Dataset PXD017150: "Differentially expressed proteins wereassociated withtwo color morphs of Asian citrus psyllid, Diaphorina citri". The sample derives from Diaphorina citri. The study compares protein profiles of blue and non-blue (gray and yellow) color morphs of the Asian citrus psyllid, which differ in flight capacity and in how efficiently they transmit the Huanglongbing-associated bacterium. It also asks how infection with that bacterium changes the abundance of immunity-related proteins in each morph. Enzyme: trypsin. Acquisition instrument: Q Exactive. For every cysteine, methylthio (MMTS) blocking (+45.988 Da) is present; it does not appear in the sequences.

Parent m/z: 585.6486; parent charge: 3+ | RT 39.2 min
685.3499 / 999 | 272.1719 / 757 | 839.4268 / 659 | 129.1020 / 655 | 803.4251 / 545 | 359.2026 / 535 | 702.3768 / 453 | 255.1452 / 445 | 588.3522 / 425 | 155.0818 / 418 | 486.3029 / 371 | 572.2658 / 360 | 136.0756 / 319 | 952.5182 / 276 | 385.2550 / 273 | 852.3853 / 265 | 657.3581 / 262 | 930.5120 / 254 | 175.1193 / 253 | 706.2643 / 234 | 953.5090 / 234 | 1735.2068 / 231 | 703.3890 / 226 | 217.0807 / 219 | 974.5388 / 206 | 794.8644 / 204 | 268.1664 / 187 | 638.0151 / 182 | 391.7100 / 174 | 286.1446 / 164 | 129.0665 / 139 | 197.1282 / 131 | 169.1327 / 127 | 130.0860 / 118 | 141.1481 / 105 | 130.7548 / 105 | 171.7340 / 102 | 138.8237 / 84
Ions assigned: y1 +R at 175.1193 | y2 +P at 272.1719 | y3 +I at 385.2550 | y4 +T at 486.3029 | y6 +DT at 702.3768 | y7 +T at 803.4251 | b5 at 572.2658 | b6 +I at 685.3499 | b7^2 +P at 391.7100 | b8 +G at 839.4268 | b9 +L at 952.5182 | y2-17 at 255.1452 | a6 at 657.3581 | internal PG at 155.0818 | internal TD at 217.0807 | internal IPG at 268.1664
Candidate: KGEQEIPGLTDTTIPR [confident]
Molecular formula: C75H127N21O27 | Monoisotopic mass: 1753.9210 Da | Explained intensity: 57% | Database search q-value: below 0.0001 | From protein: Small ribosomal subunit protein eS6 (LOC103506970, A0A3Q0INC1) | Position in protein: 54-69 | Species: Diaphorina citri | Measured neutral mass: 1753.924 Da